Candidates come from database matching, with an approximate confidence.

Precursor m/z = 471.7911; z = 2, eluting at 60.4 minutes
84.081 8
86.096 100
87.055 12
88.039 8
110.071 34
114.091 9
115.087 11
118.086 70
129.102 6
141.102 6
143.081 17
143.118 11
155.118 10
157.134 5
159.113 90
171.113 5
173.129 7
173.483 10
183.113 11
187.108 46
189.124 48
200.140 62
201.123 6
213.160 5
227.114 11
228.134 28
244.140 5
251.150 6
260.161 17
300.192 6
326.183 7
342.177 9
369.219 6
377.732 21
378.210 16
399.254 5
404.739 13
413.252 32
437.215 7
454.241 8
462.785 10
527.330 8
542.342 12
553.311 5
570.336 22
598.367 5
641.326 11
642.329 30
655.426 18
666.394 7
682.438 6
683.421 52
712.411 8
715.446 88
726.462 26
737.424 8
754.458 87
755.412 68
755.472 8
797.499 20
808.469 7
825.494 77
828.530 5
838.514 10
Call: NLSRVIAAV
How sure: 99%
Other contenders: none found
Mods: none | Elemental formula: C41H75N13O12 | Calculated monoisotopic mass: 941.5658 Da | Error: +1.9 ppm | Intensity explained: 66% | Bond coverage: 6 of 8 | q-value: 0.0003 | From protein: Huntingtin (HTT, P42858) | Residues: 1001-1009 | Protein's organism: Homo sapiens | Precursor neutral mass: 941.568 Da
Identified fragments:
84.081 8 ?
86.096 100 Imm-L/I
87.055 12 a1
88.039 8 ?
110.071 34 ?
114.091 9 ?
115.087 11 int. AA-CO
118.086 70 y1
129.102 6 ?
141.102 6 ?
143.081 17 int. AA
143.118 11 ?
155.118 10 ?
157.134 5 ?
159.113 90 ?
171.113 5 y2-H2O
173.129 7 int. LS-CO
173.483 10 ?
183.113 11 int. LS-H2O
187.108 46 ?
189.124 48 y2
200.140 62 a2
201.123 6 int. LS
213.160 5 int. VI
227.114 11 ?
228.134 28 b2
244.140 5 int. SR
251.150 6 ?
260.161 17 y3
300.192 6 ?
326.183 7 ?
342.177 9 ?
369.219 6 b7-NH3 2+
377.732 21 b7 2+
378.210 16 ?
399.254 5 ?
404.739 13 b8-NH3 2+
413.252 32 b8 2+
437.215 7 ?
454.241 8 b4-NH3
462.785 10 precursor-H2O 2+
527.330 8 ?
542.342 12 a5
553.311 5 b5-NH3
570.336 22 b5
598.367 5 ?
641.326 11 ?
642.329 30 ?
655.426 18 a6
666.394 7 b6-NH3
682.438 6 ?
683.421 52 b6
712.411 8 ?
715.446 88 y7
726.462 26 a7
737.424 8 b7-NH3
754.458 87 b7
755.412 68 ?
755.472 8 ?
797.499 20 a8
808.469 7 b8-NH3
825.494 77 b8
828.530 5 y8
838.514 10 ?

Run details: Sampled organism(s): Homo sapiens. Recorded for this sample: run type: fraction series; strain: SK-N-MC expressing HLA-A*02:01; material: cells; health: Ewing sarcoma; treatment: interferon gamma; dose: 100 IU/mL; time: 24 h; extract: HLA class I peptides (bb7.2 immunoprecipitation); fraction: 2. Sample preparation did not include digestion with a protease. The peptide ions were fragmented by HCD; the mass spectrometer was Orbitrap Fusion.